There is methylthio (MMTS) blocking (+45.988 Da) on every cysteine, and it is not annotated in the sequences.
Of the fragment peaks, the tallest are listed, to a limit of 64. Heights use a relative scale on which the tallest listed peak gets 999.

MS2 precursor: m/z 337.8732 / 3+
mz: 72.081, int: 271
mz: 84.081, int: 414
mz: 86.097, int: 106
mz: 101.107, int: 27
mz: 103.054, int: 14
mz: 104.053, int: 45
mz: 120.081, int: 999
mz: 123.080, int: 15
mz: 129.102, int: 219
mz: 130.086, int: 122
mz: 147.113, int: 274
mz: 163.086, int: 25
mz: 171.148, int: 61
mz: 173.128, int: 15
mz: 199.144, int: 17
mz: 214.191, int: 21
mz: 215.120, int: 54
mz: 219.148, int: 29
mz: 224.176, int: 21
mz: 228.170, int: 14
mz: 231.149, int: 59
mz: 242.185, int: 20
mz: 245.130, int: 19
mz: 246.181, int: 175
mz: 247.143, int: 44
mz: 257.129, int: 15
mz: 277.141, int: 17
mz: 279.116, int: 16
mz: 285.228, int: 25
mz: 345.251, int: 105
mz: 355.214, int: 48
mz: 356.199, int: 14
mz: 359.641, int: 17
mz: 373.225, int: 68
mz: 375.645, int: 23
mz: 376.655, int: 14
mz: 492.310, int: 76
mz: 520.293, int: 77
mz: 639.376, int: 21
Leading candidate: KLMFFVVK, 99%
PTMs: none
Calculated monoisotopic mass: 1010.5987 Da
Explained intensity: 92%
Bond coverage: 6 of 7
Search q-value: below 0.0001
Protein: Mitofusin FZO1 (FZO1, P38297)
Residues: 363-370
Observed mass: 1010.598 Da
Peak annotations: 120.081 F immonium | 84.081 K-NH3 immonium | 147.113 y1 | 72.081 V immonium | 129.102 y1-H2O | 246.181 y2 | 130.086 y1-NH3 | 86.097 L/I immonium | 345.251 y3 | 520.293 b4 | 492.310 y4 | 373.225 b3 | 171.148 VV-CO internal | 355.214 b3-H2O | 104.053 M immonium | 247.143 FV internal | 219.148 FV-CO internal | 101.107 a1 | 224.176 b2-H2O | 214.191 a2 | 242.185 b2 | 245.130 LM internal | 199.144 VV internal | 279.116 MF internal | 173.128 y3²⁺ | 356.199 b3-NH3 | 228.170 y2-H2O

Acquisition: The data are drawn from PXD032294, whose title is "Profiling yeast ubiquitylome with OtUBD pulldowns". Organism: Saccharomyces cerevisiae. The sample: material: whole cell lysate, affinity pulldown eluate; medium: YPD; time: mid-exponential phase. Proteolysis: trypsin. Source instrument: Q Exactive.